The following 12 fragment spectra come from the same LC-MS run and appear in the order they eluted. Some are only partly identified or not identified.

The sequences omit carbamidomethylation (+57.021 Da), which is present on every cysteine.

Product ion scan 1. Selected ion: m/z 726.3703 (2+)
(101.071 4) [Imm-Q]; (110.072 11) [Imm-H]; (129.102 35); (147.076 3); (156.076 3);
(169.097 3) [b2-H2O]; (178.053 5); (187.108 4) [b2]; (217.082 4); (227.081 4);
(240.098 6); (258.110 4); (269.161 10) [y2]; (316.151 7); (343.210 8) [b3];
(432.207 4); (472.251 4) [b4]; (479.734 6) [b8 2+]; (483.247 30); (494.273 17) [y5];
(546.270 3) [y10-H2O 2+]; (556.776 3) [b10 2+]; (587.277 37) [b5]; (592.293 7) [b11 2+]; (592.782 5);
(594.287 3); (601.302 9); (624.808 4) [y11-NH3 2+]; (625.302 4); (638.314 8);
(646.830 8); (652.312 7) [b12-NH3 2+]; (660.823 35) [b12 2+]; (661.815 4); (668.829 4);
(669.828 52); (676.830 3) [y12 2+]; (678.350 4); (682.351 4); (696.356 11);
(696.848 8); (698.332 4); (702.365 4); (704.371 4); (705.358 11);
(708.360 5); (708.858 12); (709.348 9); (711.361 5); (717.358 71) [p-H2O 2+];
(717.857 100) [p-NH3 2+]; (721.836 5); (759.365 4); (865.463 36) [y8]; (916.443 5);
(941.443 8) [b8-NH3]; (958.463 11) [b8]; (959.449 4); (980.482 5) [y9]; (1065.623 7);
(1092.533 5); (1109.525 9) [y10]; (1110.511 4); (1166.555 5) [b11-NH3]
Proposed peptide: VSREDSQRPGAHL, confident, 99%
Mass error: -1.1 ppm; Share of listed intensity explained: 57%; Order not fixed by the main ion series: S6-R8, P9-G10

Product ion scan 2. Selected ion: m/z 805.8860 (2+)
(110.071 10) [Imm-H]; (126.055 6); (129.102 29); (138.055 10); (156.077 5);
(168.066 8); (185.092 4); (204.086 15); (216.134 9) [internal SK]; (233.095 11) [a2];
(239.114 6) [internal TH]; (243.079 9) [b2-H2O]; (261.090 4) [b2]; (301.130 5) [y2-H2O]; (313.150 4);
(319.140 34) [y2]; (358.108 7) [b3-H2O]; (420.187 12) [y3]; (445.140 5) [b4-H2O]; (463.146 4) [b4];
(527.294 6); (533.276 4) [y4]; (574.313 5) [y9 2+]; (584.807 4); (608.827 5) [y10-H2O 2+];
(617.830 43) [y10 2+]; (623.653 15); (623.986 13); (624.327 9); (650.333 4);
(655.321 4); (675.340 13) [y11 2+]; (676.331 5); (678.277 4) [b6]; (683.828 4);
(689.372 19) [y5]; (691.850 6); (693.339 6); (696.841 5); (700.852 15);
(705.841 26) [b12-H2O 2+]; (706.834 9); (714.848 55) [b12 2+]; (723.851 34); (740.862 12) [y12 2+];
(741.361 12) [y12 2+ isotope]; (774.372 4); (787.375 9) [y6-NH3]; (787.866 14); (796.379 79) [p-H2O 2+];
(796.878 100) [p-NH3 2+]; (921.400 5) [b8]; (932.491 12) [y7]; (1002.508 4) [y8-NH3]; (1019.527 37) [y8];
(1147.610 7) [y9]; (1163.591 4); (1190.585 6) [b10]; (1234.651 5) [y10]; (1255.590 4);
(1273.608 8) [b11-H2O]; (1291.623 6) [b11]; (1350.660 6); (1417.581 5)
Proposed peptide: EMDSKSKDRITHY at M+1, confident, 99%
Share of listed intensity explained: 70%; Order not fixed by the main ion series: K7-D8

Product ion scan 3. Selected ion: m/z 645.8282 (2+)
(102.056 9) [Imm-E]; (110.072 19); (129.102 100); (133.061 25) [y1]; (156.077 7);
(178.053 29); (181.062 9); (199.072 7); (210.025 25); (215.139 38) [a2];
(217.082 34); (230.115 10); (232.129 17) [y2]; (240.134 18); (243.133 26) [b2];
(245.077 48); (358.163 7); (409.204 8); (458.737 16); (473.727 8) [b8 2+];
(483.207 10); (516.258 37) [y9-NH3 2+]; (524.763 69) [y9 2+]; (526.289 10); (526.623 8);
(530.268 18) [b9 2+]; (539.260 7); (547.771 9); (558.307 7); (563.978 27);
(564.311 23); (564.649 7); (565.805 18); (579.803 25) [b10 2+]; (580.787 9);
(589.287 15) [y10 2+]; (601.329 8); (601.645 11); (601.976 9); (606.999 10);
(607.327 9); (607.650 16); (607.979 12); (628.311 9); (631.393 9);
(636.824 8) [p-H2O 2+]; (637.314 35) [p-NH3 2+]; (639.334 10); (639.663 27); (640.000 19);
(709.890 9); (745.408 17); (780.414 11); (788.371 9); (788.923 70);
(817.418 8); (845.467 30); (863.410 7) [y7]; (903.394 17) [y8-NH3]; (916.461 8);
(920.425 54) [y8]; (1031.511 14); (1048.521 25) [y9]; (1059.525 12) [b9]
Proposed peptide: LEKGCDRSIVN, confident, 99%
Mass error: +1.6 ppm; Share of listed intensity explained: 36%; Order not fixed by the main ion series: C5-S8

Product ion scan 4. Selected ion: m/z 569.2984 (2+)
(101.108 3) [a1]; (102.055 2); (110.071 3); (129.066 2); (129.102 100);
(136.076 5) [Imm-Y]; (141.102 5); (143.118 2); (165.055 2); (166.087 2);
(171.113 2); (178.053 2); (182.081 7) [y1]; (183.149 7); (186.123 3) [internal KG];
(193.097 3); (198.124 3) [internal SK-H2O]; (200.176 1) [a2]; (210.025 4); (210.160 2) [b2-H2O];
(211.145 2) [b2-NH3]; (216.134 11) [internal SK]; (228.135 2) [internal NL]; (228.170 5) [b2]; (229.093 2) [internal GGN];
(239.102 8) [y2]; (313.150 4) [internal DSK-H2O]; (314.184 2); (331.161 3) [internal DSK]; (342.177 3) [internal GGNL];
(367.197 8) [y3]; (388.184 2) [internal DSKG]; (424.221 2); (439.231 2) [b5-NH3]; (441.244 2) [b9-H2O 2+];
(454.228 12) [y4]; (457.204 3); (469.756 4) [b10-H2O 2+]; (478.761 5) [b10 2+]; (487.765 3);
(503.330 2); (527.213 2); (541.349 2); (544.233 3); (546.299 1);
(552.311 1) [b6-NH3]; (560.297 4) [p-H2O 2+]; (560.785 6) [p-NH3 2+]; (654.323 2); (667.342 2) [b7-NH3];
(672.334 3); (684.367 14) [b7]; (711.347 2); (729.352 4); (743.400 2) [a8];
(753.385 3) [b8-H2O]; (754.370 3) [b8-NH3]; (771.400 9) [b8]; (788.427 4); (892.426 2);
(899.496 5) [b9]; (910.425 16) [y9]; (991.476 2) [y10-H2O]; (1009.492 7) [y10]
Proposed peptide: KVGGNLDSKGY, confident, 99%
Mass error: -0.3 ppm; Share of listed intensity explained: 50%; Order not fixed by the main ion series: G3-D7

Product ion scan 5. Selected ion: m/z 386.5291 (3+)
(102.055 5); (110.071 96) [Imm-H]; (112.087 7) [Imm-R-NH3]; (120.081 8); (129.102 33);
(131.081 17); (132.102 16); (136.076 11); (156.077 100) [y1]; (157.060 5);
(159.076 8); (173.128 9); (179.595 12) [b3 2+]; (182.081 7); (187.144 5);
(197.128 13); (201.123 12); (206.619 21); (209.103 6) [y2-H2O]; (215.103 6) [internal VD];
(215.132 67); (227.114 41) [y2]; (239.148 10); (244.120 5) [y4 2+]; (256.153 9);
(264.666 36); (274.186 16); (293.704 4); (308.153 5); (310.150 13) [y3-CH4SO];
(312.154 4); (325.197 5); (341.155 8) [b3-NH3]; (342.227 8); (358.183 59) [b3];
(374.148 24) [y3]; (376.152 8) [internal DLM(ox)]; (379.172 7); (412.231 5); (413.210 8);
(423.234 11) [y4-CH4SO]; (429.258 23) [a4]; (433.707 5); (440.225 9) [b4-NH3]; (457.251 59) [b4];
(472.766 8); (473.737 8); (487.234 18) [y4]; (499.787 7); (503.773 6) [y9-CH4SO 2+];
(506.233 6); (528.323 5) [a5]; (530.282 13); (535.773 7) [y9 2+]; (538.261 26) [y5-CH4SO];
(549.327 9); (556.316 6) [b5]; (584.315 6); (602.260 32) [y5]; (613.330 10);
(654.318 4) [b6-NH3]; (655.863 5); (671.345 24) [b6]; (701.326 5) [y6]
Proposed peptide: SNRVVDLM(ox)AH, confident, 99%
Mass error: -0.4 ppm; Share of listed intensity explained: 59%; Order not fixed by the main ion series: N2-R3

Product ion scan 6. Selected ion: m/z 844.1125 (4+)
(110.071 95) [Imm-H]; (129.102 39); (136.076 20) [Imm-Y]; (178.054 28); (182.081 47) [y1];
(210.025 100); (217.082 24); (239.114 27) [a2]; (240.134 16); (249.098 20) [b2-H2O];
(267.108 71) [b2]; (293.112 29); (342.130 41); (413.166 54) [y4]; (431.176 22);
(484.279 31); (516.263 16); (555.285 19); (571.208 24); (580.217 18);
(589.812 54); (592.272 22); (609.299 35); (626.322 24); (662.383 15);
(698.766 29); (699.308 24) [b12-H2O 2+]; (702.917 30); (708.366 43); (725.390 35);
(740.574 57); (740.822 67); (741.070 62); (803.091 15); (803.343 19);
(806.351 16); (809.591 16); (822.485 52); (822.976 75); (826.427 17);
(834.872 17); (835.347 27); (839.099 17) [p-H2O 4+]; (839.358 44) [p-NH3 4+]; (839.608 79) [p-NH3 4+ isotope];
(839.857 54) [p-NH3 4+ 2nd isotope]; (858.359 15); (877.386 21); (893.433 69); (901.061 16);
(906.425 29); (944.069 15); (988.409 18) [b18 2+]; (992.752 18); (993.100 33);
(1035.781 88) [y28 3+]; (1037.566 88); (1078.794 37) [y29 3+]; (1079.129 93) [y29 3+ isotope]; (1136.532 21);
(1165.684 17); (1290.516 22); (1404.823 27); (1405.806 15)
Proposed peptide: HEEFEKSRMGPSGGEGMEPERRDSQDGSSY at M+2, possible, 55% / HEEFEKSRMGPSGGEGMEPERRDSQ(deam)DGSSY at M+1, unlikely, 5%
A deamidated peptide is hard to tell from a heavier isotope of the unmodified one.

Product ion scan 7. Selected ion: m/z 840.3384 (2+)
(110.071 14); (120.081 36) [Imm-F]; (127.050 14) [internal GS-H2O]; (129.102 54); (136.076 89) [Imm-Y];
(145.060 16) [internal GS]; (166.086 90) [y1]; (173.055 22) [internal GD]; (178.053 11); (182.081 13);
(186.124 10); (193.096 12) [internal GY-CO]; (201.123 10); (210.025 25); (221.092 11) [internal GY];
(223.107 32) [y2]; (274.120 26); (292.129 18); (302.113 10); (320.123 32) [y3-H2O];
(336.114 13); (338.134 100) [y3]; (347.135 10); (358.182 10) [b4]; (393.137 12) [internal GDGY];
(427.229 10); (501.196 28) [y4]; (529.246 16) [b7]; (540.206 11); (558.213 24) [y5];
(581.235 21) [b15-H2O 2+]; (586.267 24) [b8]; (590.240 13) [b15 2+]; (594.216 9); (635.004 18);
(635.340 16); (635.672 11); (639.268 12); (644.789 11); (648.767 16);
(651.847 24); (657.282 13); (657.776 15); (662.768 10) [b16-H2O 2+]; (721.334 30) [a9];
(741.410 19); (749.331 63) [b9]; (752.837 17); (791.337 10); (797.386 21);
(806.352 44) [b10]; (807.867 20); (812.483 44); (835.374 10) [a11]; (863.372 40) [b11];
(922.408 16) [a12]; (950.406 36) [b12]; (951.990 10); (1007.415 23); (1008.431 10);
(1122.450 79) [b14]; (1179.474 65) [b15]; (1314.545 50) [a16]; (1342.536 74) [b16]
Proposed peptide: GGSRGGGGYGGSGDGYN(deam)GF, confident, 99%
Mass error: +0.9 ppm; Share of listed intensity explained: 67%; Order not fixed by the main ion series: G1-R4, G13-D14

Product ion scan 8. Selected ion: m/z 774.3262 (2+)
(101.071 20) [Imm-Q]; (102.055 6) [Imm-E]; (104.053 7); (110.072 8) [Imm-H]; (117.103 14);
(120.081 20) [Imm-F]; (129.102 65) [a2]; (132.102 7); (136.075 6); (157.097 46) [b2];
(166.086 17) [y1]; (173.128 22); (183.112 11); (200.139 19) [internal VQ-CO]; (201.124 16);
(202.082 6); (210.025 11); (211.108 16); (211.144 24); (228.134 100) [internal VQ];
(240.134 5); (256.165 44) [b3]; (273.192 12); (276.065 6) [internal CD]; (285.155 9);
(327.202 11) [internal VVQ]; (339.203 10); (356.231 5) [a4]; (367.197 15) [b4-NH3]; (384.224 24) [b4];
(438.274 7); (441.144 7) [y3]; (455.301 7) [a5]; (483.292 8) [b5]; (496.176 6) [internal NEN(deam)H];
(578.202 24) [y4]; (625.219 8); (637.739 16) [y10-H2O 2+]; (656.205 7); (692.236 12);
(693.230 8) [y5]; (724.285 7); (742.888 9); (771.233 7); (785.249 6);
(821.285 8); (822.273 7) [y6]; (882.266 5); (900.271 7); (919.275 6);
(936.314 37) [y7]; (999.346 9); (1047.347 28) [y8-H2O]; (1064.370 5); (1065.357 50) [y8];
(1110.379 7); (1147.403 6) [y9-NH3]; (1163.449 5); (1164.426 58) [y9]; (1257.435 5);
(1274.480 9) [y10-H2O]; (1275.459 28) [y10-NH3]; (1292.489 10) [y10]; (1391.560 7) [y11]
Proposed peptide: GVVQVENEN(deam)HCDF, likely, 80% / GVVQVEN(deam)ENHCDF, unlikely, 20%
Localization is not certain.

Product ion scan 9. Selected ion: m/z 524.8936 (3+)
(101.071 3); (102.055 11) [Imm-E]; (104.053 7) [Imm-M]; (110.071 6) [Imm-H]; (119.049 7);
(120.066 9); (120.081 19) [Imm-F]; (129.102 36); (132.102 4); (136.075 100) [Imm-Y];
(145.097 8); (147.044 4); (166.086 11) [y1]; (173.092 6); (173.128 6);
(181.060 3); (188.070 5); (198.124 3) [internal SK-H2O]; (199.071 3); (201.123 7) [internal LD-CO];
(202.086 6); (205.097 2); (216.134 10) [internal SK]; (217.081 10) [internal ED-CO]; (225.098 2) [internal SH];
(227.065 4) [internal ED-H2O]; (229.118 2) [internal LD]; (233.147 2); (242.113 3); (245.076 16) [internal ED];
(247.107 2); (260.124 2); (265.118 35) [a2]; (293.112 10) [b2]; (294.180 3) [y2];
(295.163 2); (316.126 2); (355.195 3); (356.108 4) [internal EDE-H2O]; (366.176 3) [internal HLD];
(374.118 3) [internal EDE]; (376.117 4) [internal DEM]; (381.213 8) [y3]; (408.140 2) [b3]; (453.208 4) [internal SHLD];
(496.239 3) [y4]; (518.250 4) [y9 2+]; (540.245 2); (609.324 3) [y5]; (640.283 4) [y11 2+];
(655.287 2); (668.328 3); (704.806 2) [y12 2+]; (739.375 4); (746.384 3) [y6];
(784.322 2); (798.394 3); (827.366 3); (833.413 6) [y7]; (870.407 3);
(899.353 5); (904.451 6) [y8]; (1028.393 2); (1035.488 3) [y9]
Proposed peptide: YEDEMASHLDSKF at M+1, confident, 99%
Share of listed intensity explained: 68%; Order not fixed by the main ion series: none

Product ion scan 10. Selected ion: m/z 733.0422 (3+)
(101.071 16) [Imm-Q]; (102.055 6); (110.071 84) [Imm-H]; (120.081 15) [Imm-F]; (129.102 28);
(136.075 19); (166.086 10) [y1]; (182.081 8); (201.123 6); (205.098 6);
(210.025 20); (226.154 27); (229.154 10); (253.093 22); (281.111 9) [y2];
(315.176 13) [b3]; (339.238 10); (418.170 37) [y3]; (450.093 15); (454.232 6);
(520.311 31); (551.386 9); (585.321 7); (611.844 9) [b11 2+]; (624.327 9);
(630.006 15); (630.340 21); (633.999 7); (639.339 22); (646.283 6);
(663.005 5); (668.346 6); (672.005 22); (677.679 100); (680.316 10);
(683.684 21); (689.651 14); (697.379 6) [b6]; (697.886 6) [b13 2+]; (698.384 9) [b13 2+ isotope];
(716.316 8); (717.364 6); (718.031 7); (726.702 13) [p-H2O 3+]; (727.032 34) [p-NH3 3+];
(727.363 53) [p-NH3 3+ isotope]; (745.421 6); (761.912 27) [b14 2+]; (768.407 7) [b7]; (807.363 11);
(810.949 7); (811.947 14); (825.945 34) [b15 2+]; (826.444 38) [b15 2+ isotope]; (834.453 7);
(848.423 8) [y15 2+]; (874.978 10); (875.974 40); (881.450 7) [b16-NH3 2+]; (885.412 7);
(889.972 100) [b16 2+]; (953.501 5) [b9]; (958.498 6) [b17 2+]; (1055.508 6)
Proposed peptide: SARWPVAGQIRATQQQHDF at M+1, confident, 99%
Share of listed intensity explained: 47%; Order not fixed by the main ion series: S1-R3, P5-V6, G8-Q9, I10-R11, A12-T13

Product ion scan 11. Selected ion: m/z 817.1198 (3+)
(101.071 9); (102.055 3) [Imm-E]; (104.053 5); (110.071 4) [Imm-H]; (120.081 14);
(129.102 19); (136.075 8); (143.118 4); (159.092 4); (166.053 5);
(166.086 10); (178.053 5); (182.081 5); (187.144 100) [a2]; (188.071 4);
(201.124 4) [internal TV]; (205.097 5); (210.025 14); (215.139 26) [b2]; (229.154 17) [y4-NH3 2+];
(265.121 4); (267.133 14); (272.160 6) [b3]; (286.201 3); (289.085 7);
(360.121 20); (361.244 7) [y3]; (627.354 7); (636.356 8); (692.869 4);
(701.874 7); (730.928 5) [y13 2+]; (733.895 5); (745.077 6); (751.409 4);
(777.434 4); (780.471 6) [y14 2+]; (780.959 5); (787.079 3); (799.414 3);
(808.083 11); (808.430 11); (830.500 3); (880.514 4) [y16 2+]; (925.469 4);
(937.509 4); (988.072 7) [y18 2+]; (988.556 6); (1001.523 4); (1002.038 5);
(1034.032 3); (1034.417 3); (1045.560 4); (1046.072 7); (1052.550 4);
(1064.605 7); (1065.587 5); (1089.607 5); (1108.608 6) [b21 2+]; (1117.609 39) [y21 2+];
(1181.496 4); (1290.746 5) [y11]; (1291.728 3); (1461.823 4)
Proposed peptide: TLGSDTNTVVGLPRPIHESIKTL at M+1, probable, 90%
Share of listed intensity explained: 43%; Order not fixed by the main ion series: T1-L2, S4-D5, T6-N7, T8-V9, G11-L12, P13-I20, T22-L23

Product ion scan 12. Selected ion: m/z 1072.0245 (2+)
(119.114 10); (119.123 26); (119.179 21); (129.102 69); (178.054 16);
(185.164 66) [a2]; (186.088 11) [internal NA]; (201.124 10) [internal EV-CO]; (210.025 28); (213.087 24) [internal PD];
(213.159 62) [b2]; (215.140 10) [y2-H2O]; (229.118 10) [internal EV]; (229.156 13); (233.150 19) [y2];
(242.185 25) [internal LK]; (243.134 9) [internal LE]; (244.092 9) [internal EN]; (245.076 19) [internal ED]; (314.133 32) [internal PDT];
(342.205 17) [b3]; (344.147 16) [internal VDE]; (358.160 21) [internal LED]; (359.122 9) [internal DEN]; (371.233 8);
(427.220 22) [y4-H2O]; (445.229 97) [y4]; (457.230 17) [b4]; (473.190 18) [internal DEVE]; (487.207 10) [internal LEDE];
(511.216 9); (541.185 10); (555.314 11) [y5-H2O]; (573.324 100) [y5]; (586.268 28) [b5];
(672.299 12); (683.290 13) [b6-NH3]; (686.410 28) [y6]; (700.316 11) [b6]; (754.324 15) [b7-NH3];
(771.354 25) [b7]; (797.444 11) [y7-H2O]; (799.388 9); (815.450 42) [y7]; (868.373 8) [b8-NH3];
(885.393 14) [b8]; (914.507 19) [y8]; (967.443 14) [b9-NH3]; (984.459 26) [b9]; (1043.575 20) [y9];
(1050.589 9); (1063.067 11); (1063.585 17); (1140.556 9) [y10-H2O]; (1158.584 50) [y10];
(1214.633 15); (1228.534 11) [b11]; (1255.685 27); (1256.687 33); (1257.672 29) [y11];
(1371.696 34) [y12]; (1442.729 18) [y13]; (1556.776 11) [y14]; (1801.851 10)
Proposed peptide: VLEDENANVDEVELKPDTL at M+1, confident, 99%
Share of listed intensity explained: 75%; Order not fixed by the main ion series: V1-L2, P16-D17, T18-L19

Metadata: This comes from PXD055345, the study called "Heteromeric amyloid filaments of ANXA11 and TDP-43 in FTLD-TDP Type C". The sample was taken from Homo sapiens. Conditions of this sample: material: prefrontal cortex, sarkosyl-insoluble filament extract; clinical group: FTLD-TDP type C; extract: sarkosyl-insoluble, chymotrypsin digest; fraction: 1. The digesting enzyme was chymotrypsin. Which instrument and fragmentation? Q Exactive Plus and HCD.